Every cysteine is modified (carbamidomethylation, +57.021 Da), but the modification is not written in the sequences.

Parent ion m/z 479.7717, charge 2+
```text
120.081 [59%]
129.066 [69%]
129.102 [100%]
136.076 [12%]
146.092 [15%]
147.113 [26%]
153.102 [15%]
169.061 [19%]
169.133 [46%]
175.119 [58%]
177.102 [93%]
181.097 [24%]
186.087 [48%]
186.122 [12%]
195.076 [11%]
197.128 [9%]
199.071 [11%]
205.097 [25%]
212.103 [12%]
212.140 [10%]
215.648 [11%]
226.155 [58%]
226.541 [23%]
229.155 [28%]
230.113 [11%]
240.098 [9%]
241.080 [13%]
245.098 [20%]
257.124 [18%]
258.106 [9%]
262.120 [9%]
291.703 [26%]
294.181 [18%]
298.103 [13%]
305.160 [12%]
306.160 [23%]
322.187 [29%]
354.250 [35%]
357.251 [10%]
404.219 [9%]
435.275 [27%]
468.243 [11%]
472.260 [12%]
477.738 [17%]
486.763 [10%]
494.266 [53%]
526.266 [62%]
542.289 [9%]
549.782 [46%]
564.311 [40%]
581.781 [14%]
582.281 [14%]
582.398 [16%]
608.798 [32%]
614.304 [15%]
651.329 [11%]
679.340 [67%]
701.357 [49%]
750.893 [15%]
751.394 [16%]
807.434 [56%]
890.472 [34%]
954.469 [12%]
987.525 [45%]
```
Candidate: GFGDPKKPL - 60%
Measured neutral mass: 957.529 Da
Annotated peaks:
```text
120.081 [59%] (Imm-F)
129.066 [69%] (unknown)
129.102 [100%] (unknown)
136.076 [12%] (unknown)
146.092 [15%] (unknown)
147.113 [26%] (unknown)
153.102 [15%] (unknown)
169.061 [19%] (unknown)
169.133 [46%] (unknown)
175.119 [58%] (unknown)
177.102 [93%] (a2)
181.097 [24%] (unknown)
186.087 [48%] (unknown)
186.122 [12%] (unknown)
195.076 [11%] (unknown)
197.128 [9%] (unknown)
199.071 [11%] (unknown)
205.097 [25%] (b2)
212.103 [12%] (unknown)
212.140 [10%] (unknown)
215.648 [11%] (unknown)
226.155 [58%] (unknown)
226.541 [23%] (unknown)
229.155 [28%] (y2)
230.113 [11%] (unknown)
240.098 [9%] (unknown)
241.080 [13%] (unknown)
245.098 [20%] (unknown)
257.124 [18%] (unknown)
258.106 [9%] (unknown)
262.120 [9%] (b3)
291.703 [26%] (y5^2)
294.181 [18%] (unknown)
298.103 [13%] (unknown)
305.160 [12%] (unknown)
306.160 [23%] (unknown)
322.187 [29%] (unknown)
354.250 [35%] (unknown)
357.251 [10%] (y3)
404.219 [9%] (unknown)
435.275 [27%] (unknown)
468.243 [11%] (unknown)
472.260 [12%] (unknown)
477.738 [17%] (unknown)
486.763 [10%] (unknown)
494.266 [53%] (unknown)
526.266 [62%] (unknown)
542.289 [9%] (unknown)
549.782 [46%] (unknown)
564.311 [40%] (unknown)
581.781 [14%] (unknown)
582.281 [14%] (unknown)
582.398 [16%] (y5)
608.798 [32%] (unknown)
614.304 [15%] (unknown)
651.329 [11%] (unknown)
679.340 [67%] (unknown)
701.357 [49%] (unknown)
750.893 [15%] (unknown)
751.394 [16%] (unknown)
807.434 [56%] (unknown)
890.472 [34%] (unknown)
954.469 [12%] (unknown)
987.525 [45%] (unknown)
```

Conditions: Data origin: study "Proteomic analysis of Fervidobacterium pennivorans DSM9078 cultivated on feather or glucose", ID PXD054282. Source species: Fervidobacterium pennivorans DSM 9078. Experimental condition: strain: DSM 9078; genome: CP003260. Cleaved with trypsin. The measurements were made on Orbitrap Exploris 480.